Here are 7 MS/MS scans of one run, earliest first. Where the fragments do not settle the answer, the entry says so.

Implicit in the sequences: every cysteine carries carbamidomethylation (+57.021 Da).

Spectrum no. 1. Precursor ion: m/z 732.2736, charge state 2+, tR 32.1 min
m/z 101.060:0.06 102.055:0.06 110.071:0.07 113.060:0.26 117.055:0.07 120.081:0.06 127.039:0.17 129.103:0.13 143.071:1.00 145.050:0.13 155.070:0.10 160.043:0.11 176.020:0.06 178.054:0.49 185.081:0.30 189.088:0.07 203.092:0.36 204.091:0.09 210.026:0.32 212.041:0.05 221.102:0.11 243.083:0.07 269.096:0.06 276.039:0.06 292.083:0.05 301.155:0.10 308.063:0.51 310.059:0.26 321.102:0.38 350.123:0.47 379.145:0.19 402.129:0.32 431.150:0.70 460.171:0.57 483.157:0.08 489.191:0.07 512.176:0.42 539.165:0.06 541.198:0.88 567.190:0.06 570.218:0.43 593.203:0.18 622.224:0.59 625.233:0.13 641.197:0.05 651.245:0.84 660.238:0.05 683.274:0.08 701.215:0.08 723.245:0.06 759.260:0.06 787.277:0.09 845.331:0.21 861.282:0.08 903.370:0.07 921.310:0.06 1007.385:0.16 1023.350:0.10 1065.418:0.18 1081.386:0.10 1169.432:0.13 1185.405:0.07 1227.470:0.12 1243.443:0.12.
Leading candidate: no confident match
Neutral mass: 1462.533 Da

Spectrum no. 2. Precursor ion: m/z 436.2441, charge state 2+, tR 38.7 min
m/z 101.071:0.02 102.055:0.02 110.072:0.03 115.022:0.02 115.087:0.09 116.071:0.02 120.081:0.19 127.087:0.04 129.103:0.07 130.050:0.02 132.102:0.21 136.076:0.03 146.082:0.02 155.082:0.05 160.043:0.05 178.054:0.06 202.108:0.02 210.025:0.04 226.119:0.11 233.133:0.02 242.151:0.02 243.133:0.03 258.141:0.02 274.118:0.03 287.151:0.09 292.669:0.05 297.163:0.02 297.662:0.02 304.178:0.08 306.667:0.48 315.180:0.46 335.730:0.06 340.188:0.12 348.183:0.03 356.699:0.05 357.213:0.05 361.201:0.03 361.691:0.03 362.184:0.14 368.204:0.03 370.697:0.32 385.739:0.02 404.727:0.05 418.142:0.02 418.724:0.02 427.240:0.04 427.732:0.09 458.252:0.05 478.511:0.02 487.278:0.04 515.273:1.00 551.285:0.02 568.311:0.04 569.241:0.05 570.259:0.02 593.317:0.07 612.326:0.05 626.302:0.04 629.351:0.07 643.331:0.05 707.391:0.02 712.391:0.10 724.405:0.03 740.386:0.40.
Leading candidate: no confident match
Neutral mass: 870.474 Da

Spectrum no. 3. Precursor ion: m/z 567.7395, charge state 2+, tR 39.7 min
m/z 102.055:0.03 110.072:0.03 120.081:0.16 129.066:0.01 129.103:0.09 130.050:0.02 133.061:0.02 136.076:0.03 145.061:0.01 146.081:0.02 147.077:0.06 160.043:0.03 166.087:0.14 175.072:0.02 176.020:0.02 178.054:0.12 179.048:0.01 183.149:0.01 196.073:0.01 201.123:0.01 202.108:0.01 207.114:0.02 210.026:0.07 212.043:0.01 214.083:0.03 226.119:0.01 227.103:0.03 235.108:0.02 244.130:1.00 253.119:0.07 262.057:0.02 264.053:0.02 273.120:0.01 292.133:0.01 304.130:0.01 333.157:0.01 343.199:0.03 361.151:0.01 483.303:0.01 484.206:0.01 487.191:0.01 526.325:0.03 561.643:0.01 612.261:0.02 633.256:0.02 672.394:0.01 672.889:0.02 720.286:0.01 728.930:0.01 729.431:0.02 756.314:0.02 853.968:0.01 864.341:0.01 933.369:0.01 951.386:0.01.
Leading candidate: no confident match
Neutral mass: 1133.464 Da

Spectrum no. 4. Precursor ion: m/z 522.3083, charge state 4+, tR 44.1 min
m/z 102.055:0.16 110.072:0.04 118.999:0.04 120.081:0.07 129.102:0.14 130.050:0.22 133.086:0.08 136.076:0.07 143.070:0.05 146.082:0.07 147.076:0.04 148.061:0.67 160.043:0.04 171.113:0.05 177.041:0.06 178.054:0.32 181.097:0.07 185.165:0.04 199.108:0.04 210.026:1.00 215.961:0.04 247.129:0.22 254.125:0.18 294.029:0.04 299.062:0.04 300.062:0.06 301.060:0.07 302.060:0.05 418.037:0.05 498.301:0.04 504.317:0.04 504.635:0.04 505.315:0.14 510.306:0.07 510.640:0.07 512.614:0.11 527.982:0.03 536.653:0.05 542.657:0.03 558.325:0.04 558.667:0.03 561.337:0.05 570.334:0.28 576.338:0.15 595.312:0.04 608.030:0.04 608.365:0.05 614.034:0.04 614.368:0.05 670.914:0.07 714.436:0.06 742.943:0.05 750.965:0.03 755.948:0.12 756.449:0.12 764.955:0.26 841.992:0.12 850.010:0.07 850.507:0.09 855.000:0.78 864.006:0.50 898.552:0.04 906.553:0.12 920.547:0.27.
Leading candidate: IVRYTRKVPQVSTPTLVE
Chance of being right: 90%
Mods: none | Calculated mass: 2085.1946 Da | Precursor mass error: +4.5 ppm | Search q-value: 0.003 | Source protein: Albumin (ALB, P02769) | Neutral mass: 2085.204 Da
Interpreted peaks: {"b15-H2O(2+)": 855.000, "y1": 148.061, "b15(2+)": 864.006, "b16(2+)": 920.547, "b13(2+)": 764.955, "y1-H2O": 130.050, "y2": 247.129, "E immonium": 102.055, "b15(3+)": 576.338, "b13-NH3(2+)": 756.449, "b13-H2O(2+)": 755.948, "b13(3+) iso1": 510.640, "Y immonium": 136.076, "b13(3+)": 510.306, "int(TP-H2O)": 181.097, "b11(2+)": 670.914, "b12(2+)": 714.436, "int(TP-CO)": 171.113, "b16(3+) iso1": 614.368, "a2": 185.165, "b16(3+)": 614.034, "int(TP)": 199.108, "b14(3+)": 542.657}

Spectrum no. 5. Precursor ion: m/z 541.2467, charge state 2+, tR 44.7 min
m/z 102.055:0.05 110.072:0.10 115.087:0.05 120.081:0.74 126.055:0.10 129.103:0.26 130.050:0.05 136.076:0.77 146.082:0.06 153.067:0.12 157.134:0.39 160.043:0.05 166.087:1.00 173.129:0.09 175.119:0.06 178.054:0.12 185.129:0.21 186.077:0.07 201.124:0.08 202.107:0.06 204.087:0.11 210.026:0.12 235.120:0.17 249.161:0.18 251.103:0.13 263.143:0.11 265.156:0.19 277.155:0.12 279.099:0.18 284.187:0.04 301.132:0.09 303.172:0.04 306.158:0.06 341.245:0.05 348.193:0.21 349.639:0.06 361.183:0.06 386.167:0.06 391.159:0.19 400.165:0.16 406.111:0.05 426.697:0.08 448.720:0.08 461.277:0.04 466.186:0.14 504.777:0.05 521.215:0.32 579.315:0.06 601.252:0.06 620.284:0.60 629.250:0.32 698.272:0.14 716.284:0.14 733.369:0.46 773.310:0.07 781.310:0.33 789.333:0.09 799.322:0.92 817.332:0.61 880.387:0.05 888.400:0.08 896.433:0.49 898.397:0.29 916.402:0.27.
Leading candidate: unidentified
Neutral mass: 1080.479 Da

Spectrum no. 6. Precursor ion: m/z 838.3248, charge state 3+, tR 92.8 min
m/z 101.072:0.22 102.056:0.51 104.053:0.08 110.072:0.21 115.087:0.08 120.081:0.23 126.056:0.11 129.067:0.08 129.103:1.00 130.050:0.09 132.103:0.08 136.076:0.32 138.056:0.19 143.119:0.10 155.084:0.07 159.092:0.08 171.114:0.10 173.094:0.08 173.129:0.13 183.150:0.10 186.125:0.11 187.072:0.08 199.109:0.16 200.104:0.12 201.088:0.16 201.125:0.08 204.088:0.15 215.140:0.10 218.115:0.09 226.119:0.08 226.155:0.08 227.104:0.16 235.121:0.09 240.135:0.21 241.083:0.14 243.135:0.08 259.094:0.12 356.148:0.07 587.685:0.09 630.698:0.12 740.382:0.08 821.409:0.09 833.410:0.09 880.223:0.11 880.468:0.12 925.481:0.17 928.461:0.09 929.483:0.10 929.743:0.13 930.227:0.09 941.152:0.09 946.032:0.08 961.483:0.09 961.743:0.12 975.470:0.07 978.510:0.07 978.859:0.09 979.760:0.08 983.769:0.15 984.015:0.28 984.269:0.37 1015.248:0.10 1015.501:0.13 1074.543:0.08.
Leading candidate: not identified
Neutral mass: 2511.953 Da

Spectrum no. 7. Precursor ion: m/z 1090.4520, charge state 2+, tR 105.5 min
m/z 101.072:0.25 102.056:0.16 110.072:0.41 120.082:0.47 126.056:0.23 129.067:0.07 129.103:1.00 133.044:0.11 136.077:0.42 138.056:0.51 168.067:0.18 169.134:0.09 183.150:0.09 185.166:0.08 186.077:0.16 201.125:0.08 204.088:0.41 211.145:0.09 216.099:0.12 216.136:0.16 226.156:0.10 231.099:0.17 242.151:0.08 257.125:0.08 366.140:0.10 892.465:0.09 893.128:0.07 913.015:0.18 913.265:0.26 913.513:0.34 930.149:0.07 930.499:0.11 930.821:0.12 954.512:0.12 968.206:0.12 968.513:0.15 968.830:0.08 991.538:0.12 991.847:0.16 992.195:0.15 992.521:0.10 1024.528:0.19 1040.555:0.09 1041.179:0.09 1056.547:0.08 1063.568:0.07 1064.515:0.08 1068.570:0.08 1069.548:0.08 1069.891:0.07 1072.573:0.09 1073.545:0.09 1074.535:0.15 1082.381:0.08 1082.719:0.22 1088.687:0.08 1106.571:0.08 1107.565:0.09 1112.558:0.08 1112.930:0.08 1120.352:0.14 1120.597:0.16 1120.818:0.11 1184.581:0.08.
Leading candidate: none found
Neutral mass: 2178.889 Da

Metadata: This sample is of Homo sapiens origin. Lysates: urea lysis, methanol/chloroform peptide extraction; supernatants acidified. Reduction/alkylation, Oasis HLB SPE. Nano-LC C18 (Poroshell 50 cm), 95 min gradient, Orbitrap Exploris 480 DDA, stepped HCD. Experimental condition: genotype: wild type. Was there a digestion step? No, the peptides were measured without protease treatment. The experiment used Orbitrap Exploris 480 as its mass spectrometer.